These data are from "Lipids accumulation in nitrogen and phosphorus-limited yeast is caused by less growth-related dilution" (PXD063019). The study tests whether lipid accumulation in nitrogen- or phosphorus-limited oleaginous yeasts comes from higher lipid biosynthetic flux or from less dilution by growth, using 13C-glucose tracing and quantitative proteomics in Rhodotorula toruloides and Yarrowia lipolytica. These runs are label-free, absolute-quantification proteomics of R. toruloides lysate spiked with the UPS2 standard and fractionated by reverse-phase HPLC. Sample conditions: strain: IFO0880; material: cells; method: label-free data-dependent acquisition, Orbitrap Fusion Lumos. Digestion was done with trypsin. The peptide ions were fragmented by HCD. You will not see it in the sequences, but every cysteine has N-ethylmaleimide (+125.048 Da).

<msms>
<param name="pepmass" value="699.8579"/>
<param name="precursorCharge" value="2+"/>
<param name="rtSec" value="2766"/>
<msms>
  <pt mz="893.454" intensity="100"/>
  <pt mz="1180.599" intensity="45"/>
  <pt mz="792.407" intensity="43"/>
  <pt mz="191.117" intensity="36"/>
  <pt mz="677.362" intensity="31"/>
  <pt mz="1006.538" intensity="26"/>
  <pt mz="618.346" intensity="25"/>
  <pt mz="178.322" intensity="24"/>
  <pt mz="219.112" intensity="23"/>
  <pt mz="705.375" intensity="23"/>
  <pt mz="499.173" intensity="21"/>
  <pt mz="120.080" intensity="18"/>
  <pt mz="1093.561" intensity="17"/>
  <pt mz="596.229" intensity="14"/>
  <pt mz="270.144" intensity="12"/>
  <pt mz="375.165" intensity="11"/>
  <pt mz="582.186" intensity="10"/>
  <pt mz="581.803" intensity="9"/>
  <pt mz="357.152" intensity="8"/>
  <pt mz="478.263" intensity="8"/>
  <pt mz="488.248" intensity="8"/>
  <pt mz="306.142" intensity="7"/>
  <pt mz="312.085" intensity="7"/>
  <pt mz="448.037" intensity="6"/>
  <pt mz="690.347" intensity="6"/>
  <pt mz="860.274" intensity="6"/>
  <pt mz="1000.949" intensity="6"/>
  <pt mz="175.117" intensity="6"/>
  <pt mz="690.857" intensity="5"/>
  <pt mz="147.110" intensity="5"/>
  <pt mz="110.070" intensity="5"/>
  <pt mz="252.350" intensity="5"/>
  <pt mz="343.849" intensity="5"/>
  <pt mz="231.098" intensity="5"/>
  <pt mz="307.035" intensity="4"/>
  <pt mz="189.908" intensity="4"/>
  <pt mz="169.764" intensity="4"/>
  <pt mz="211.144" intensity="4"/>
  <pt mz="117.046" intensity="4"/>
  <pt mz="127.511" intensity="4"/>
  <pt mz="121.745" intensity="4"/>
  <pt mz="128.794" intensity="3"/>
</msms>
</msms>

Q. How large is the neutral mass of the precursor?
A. M = (m/z − 1.00728) × 2 = 1397.701 Da.

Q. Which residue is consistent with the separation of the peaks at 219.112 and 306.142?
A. The distance between the peaks is 87.030, which fits the residue mass of serine (S), 87.032.

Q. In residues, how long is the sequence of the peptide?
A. Length: 14 residues.

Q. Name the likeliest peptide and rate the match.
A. AFSSLTSSPSSSLK
P(correct): 99%
Other contenders: n/a

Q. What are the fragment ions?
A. 120.08 (imm F), 147.11 (y1), 191.12 (a2), 219.11 (b2), 306.14 (b3), 375.17 (b4-H2O), 488.25 (b5-H2O), 581.80 (y12-H2O++), 618.35 (y6), 690.86 (precursor-H2O++), 705.38 (y7), 792.41 (y8), 893.45 (y9), 1006.54 (y10), 1093.56 (y11), 1180.60 (y12)

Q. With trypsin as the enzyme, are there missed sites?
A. Count: 0.